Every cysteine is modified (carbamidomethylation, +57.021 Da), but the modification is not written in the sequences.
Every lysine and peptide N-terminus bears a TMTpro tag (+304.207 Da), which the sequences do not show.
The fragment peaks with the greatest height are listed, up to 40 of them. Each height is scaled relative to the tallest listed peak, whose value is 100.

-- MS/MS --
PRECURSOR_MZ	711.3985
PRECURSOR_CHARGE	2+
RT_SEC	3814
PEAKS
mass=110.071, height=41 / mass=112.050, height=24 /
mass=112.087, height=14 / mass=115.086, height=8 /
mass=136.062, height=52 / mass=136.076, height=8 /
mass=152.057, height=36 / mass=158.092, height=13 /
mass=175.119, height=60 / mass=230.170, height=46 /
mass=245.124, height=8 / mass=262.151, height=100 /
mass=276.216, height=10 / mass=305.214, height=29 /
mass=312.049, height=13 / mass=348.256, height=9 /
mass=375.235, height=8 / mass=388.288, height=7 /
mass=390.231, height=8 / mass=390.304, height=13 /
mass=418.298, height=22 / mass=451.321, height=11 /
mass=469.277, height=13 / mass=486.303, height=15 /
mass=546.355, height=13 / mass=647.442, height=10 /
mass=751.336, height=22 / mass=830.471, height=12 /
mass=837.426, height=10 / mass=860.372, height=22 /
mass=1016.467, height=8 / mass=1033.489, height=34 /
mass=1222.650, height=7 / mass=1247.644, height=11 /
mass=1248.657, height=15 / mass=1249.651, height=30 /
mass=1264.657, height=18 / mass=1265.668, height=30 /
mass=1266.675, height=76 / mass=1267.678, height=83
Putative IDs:
- SAEGSTVPLTR	90%
Chemical formula: C54[13C]7H105N15[15N]2O21
Error: -1.5 ppm
Intensity explained: 17%
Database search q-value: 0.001
Protein match: WD repeat and FYVE domain-containing protein 3 (WDFY3, Q8IZQ1)
Location: 1011-1021
Measured neutral mass: 1420.782 Da
Marked peaks:
112.087 immonium R-NH3
158.092 y1-NH3
175.119 y1
305.214 cleaved tag
469.277 y4-NH3
486.303 y4
830.471 y8
837.426 b6

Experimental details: The biological material was derived from Homo sapiens. The proteins were cleaved with trypsin. Instrument and fragmentation method: Orbitrap Exploris 480, HCD.